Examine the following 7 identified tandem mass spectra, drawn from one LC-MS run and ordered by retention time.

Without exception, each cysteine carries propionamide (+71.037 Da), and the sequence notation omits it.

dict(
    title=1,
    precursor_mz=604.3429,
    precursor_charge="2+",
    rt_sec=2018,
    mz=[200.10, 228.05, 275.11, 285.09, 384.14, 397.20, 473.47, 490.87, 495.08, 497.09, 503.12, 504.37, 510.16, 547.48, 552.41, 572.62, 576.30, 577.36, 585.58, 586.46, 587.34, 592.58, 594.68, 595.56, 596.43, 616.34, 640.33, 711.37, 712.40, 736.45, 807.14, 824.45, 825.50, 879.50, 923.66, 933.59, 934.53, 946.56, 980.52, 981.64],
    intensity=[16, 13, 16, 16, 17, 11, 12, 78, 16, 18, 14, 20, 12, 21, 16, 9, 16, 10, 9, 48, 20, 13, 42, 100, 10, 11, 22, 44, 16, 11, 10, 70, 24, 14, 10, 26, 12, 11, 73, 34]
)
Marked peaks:
275.11 y3
503.12 y5
640.33 y6
711.37 y7
824.45 y8
980.52 y10
490.87 y10 2+
547.48 y11 2+
228.05 b2
285.09 b3
384.14 b4
933.59 b9
200.10 a2
595.56 parent-H2O 2+
712.40 y7 isotope
825.50 y8 isotope
934.53 b9 isotope
981.64 y10 isotope
Candidate: NIGVIAHIDAGK - almost certain

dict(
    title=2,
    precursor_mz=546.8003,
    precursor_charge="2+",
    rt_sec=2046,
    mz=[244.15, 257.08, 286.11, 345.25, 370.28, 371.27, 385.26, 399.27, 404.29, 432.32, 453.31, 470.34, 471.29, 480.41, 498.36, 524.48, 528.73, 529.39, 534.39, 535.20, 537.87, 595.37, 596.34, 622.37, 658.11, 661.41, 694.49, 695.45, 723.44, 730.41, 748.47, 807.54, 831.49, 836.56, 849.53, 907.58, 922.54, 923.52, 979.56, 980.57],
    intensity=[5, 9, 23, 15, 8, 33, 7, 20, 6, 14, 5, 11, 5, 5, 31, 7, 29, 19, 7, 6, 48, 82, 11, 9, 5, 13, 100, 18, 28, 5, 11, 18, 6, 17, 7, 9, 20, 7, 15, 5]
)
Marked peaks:
244.15 y2
345.25 y3
432.32 y4
595.37 y5
694.49 y6
807.54 y7
404.29 y7 2+
922.54 y8
979.56 y9
286.11 b3
399.27 b4
498.36 b5
661.41 b6
748.47 b7
849.53 b8
480.41 b5-H2O
730.41 b7-H2O
831.49 b8-H2O
371.27 a4
470.34 a5
537.87 parent-H2O 2+
596.34 y5 isotope
695.45 y6 isotope
923.52 y8 isotope
980.57 y9 isotope
Candidate: LGDIVYSTPK - almost certain

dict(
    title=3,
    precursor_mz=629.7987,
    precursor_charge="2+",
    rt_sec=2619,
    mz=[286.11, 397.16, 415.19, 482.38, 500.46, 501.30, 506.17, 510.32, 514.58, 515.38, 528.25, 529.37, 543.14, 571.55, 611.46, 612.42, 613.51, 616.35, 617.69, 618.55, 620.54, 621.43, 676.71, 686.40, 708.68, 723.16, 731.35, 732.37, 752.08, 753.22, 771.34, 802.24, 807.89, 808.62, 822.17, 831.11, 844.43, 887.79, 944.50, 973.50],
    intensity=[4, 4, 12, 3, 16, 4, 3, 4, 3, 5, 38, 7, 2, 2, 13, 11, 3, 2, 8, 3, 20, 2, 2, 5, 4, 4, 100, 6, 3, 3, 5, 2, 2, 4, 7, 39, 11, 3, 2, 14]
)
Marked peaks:
506.17 y4
731.35 y7
844.43 y8
973.50 y9
286.11 b3
415.19 b4
528.25 b5
616.35 y6-H2O
397.16 b4-H2O
510.32 b5-H2O
620.54 parent-H2O 2+
529.37 b5 isotope
732.37 y7 isotope
Candidate: DGIEIPGATDDR - highly likely

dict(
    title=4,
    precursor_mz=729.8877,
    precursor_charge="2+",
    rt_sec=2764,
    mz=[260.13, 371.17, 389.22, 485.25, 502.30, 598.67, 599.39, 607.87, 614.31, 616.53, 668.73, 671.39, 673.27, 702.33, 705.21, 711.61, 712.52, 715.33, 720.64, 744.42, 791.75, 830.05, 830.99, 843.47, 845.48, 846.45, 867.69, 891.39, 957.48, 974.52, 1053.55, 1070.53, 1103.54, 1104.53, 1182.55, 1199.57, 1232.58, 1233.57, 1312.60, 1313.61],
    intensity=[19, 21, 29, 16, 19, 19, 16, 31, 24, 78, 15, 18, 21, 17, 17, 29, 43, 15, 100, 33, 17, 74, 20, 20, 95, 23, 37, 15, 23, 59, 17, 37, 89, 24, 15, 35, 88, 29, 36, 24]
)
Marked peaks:
260.13 y2
389.22 y3
502.30 y4
744.42 y6
845.48 y7
974.52 y8
1103.54 y9
1232.58 y10
673.27 y11 2+
485.25 b4
614.31 b5
715.33 b6
843.47 b7
957.48 b8
1070.53 b9
1199.57 b10
1312.60 b11
371.17 y3-H2O
599.39 y5-NH3
1053.55 b9-NH3
1182.55 b10-NH3
616.53 y5 or y10 2+
720.64 parent-H2O 2+
846.45 y7 isotope
1104.53 y9 isotope
1233.57 y10 isotope
1313.61 b11 isotope
Candidate: LLEEETQNLEIK - almost certain

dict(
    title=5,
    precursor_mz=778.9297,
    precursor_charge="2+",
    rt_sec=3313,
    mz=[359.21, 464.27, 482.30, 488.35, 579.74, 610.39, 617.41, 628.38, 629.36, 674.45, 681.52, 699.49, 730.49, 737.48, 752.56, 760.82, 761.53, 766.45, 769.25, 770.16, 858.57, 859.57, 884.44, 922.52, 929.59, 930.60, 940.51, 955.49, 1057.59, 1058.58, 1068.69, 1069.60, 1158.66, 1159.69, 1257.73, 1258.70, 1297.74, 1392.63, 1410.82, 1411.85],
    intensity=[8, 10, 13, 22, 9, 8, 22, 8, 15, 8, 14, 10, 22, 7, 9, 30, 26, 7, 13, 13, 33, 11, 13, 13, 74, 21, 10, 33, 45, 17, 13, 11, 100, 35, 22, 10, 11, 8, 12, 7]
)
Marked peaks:
359.21 y3
488.35 y4
617.41 y5
730.49 y6
858.57 y7
929.59 y8
1057.59 y9
1158.66 y10
1257.73 y11
629.36 y11 2+
628.38 b6
699.49 b7
940.51 b9
1297.74 b12
1410.82 b13
482.30 b5-H2O
610.39 b6-H2O
922.52 b9-H2O
770.16 parent-H2O 2+
859.57 y7 isotope
930.60 y8 isotope
1058.58 y9 isotope
1159.69 y10 isotope
1258.70 y11 isotope
1411.85 b13 isotope
Candidate: EGIVTQAQLEEVIK - almost certain

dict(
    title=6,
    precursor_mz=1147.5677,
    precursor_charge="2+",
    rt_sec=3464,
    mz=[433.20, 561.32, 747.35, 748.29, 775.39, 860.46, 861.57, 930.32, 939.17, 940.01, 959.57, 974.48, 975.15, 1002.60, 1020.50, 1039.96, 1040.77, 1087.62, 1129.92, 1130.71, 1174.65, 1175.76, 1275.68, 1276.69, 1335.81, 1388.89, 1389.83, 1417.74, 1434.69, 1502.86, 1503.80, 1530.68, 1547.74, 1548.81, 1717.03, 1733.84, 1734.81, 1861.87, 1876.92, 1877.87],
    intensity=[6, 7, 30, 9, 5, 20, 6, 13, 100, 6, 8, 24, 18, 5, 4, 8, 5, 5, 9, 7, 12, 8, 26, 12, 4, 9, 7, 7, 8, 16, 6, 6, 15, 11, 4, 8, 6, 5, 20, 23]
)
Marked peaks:
433.20 y4
561.32 y5
747.35 y6
860.46 y7
959.57 y8
1087.62 y9
1174.65 y10
1275.68 y11
1388.89 y12
1502.86 y13
1876.92 y16
939.17 y16 2+
974.48 y17 2+
1039.96 y18 2+
1335.81 b12
1434.69 b13
1547.74 b14
1733.84 b15
1861.87 b16
775.39 b7-NH3
1002.60 b9-NH3
1417.74 b13-NH3
1530.68 b14-NH3
748.29 y6 isotope
861.57 y7 isotope
1175.76 y10 isotope
1276.69 y11 isotope
1389.83 y12 isotope
1503.80 y13 isotope
1548.81 b14 isotope
1734.81 b15 isotope
1877.87 y16 isotope
Candidate: TNMAPNYNITSQVIWQTANK - almost certain

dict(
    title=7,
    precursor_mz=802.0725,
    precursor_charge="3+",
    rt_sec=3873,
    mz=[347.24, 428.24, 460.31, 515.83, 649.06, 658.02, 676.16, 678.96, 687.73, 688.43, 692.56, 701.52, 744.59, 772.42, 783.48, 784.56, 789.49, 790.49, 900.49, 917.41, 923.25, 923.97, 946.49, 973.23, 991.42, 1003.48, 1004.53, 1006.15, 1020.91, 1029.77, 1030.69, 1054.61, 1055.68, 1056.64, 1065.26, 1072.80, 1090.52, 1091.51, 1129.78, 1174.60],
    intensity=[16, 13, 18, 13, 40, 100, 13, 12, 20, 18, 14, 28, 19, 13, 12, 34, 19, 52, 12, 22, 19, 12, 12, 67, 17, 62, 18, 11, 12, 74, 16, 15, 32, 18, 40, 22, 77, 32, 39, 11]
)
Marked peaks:
347.24 y3
460.31 y4
688.43 y6
946.49 y8
1003.48 y9
1090.52 y10
687.73 y13 2+
744.59 y14 2+
789.49 b7
917.41 b8
515.83 b9 2+
658.02 b12 2+
701.52 b13 2+
973.23 b18 2+
1029.77 b19 2+
1065.26 b20 2+
1129.78 b21 2+
678.96 y13-H2O 2+
772.42 b7-NH3
900.49 b8-NH3
649.06 b12-H2O 2+
692.56 b13-H2O 2+
1004.53 y9 isotope
1091.51 y10 isotope
Candidate: QQNASFIQLGNLSGEEEVLAEK - highly likely

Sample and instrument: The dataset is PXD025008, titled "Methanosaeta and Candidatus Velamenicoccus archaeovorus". Differential ultracentrifugation (10 000 S and 100 S), protein extraction, SDS-PAGE with 10 slices per lane, in-gel trypsin digestion, C18 ZipTip cleanup, Easy-nLC II nano-HPLC with LTQ Orbitrap Velos MS/MS. Experimental condition: run type: fraction series; organism: Methanosaeta and Candidatus Velamenicoccus archaeovorus (enrichment culture); material: cells; medium: methanogenic medium with limonene as carbon source; fraction: gel slice 02. The peptides result from digestion with trypsin. Note that the data were acquired on LTQ Orbitrap Velos with CID fragmentation. The fragment scans are low resolution (about ±0.5 m/z).